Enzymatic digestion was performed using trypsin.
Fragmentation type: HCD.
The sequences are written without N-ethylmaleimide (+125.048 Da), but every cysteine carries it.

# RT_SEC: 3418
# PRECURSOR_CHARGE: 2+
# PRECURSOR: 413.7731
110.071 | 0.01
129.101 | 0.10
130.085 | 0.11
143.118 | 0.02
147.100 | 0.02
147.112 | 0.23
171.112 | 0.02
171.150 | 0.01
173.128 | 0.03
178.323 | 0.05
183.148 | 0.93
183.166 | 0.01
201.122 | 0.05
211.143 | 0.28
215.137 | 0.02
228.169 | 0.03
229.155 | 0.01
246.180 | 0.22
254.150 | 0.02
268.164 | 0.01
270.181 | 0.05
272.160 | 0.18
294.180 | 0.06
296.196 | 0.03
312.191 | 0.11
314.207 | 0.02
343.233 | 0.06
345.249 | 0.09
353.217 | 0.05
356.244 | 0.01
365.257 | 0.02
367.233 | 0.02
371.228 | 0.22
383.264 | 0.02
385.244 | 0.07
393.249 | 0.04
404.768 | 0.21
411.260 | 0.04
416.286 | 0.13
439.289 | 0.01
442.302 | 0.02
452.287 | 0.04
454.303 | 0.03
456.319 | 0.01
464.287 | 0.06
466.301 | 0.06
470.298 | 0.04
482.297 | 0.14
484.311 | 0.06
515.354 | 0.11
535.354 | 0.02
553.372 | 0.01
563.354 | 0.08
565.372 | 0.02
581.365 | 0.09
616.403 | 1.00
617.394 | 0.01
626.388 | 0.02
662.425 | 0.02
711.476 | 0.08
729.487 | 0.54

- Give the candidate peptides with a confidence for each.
  PLTVAVVK (99%)

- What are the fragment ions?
  129.101 [y1-H2O], 130.085 [y1-NH3], 143.118 [internal VA-CO], 147.112 [y1], 171.112 [internal VA], 173.128 [internal TV-CO], 183.148 [a2], 201.122 [internal TV], 211.143 [b2], 215.137 [internal LT], 228.169 [y2-H2O], 229.155 [y2-NH3], 246.180 [y2], 254.150 [internal TVA-H2O], 270.181 [internal VAV], 272.160 [internal TVA], 294.180 [b3-H2O], 296.196 [internal LTV-H2O], 312.191 [b3], 314.207 [internal LTV], 345.249 [y3], 356.244 [y7-H2O 2+], 371.228 [internal TVAV], 383.264 [a4], 385.244 [internal LTVA], 393.249 [b4-H2O], 404.768 [prec-H2O 2+], 411.260 [b4], 416.286 [y4], 454.303 [a5], 464.287 [b5-H2O], 482.297 [b5], 515.354 [y5], 553.372 [a6], 563.354 [b6-H2O], 581.365 [b6], 616.403 [y6], 662.425 [b7-H2O], 711.476 [y7-H2O], 729.487 [y7]

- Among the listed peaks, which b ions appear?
  b2, b3, b4, b5 and b6.